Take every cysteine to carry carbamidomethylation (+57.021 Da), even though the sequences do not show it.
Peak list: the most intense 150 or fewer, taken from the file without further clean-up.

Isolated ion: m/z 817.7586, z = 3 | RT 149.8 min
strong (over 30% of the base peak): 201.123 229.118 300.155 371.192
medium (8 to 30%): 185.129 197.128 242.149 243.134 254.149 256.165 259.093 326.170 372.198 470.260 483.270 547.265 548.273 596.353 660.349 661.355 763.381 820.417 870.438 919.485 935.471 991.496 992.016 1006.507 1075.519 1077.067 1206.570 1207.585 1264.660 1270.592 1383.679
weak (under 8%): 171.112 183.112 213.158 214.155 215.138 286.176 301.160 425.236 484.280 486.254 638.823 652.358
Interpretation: DLAAVLETLAALAESHADLPM[Oxidation]AGR
Probability: 0.90
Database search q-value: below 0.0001
Protein: 3-carboxy-cis,cis-muconate cycloisomerase (pcaB, Q5LKE9)
Residues: 131-154
Organism: Ruegeria pomeroyi
Precursor neutral mass: 2450.254 Da
Ions assigned: 171.11 is AV internal, 185.13 is LA internal, 197.13 is TL-H2O internal, 201.12 is a2, 213.16 is VL internal, 215.14 is TL internal, 229.12 is b2, 242.15 is AAV internal, 243.13 is LE internal, 256.17 is LAA internal, 286.18 is TLA internal, 300.16 is b3, 301.16 is b3 iso1, 326.17 is DLP internal, 371.19 is b4, 372.20 is b4 iso1, 470.26 is b5, 483.27 is y5-CH4SO, 547.27 is y5, 548.27 is y5 iso1, 596.35 is y6-CH4SO, 660.35 is y6, 661.36 is y6 iso1, 763.38 is y15++, 870.44 is y17++, 991.50 is y19++, 1006.51 is y10-CH4SO, 1270.59 is y12, 1383.68 is y13

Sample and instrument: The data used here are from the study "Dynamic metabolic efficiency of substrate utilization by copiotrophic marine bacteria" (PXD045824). Organisms in this study: Alteromonas macleodii and Ruegeria pomeroyi DSS-3. Conditions of this sample: strain: DSS-3; material: cells; medium: acetate. The digesting enzyme was trypsin. Instrument | Orbitrap Fusion.